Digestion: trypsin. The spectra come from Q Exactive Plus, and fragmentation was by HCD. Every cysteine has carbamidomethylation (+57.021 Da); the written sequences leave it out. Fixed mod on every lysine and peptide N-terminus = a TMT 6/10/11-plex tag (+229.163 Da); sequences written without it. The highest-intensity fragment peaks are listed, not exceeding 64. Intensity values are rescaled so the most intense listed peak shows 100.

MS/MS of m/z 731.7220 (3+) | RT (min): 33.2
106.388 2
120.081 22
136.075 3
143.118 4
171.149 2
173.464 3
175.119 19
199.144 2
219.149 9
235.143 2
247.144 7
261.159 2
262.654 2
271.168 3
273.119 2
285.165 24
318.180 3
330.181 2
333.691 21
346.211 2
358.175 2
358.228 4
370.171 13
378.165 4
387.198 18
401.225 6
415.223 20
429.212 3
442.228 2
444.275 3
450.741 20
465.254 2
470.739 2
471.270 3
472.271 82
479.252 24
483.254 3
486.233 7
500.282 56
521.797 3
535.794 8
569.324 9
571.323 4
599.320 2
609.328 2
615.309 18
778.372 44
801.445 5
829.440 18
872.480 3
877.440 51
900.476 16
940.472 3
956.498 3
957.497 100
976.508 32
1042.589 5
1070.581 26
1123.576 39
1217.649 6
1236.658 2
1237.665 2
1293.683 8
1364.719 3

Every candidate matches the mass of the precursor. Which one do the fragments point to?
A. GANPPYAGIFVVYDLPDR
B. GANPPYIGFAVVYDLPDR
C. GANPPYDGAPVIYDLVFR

A. How many b and y ions does each candidate match? 19 for A, 13 for B and 6 for C.

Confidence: 0.99
Annotated peaks: 175.12 (y1), 387.20 (y3), 500.28 (y4), 615.31 (y5), 778.37 (y6), 877.44 (y7), 976.51 (y8), 1123.58 (y9), 1236.66 (y10), 1293.68 (y11), 1364.72 (y12), 358.23 (b2), 472.27 (b3), 569.32 (b4), 829.44 (b6), 900.48 (b7), 957.50 (b8), 1070.58 (b9), 1217.65 (b10), 273.12 (y2-NH3), 370.17 (y3-NH3), 483.25 (y4-NH3), 940.47 (b8-NH3), 444.28 (a3), 801.45 (a6), 872.48 (a7), 1042.59 (a9), 171.15 (internal-VV-CO), 199.14 (internal-VV), 219.15 (internal-FV-CO), 247.14 (internal-FV), 261.16 (internal-IF), 318.18 (internal-GIF), 346.21 (internal-FVV), 358.18 (internal-PPY), 378.17 (internal-VYD), 429.21 (internal-PPYA), 486.23 (internal-PPYAG), 599.32 (internal-PPYAGI), 120.08 (imm. F), 136.08 (imm. Y), 1237.67 (y10 isotope)